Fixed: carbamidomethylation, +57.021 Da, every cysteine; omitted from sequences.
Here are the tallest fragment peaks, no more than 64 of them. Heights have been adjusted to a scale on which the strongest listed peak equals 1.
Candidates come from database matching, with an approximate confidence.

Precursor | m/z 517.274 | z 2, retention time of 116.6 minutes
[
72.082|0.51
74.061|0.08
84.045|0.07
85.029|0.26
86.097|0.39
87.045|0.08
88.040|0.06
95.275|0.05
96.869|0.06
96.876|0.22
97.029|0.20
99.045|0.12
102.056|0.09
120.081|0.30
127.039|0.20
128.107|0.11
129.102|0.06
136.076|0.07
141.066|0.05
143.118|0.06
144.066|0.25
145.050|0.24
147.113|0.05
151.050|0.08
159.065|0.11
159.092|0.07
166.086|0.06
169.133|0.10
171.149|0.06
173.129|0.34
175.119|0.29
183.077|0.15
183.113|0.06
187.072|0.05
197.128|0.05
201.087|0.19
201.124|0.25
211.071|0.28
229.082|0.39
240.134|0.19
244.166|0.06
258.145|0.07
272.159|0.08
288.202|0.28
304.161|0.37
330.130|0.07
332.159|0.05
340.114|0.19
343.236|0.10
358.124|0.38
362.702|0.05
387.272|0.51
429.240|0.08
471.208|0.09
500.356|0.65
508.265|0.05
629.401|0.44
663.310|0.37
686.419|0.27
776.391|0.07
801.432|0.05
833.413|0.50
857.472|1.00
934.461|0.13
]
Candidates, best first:
  VTGLFPDER 90%
Monoisotopic mass: 1032.5240 Da | Matched intensity: 35% | Cleavages seen: 6 of 8 | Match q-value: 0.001 | Residues whose order the peaks leave open: F5-D7
What each peak is: 175.119 [y1+], 304.161 [y2+], 663.310 [y5+], 332.159 [y5++], 776.391 [y6+], 833.413 [y7+], 934.461 [y8+], 201.124 [b2+], 258.145 [b3+], 183.113 [b2-H2O+], 240.134 [b3-H2O+], 173.129 [a2+], 508.265 [precursor-H2O++], 272.159 [int TGL], 72.082 [V immonium], 74.061 [T immonium], 84.045 [E-H2O immonium], 86.097 [L/I immonium], 88.040 [D immonium], 102.056 [E immonium], 120.081 [F immonium]

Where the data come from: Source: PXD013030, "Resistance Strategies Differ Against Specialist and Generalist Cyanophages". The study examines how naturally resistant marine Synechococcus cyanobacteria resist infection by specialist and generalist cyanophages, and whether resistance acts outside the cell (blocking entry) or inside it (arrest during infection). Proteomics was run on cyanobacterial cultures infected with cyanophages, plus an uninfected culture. Conditions of this sample: organism: Synechococcus; treatment: cyanophage infection. Protein cleavage by trypsin. Data were collected with HCD fragmentation on Q Exactive.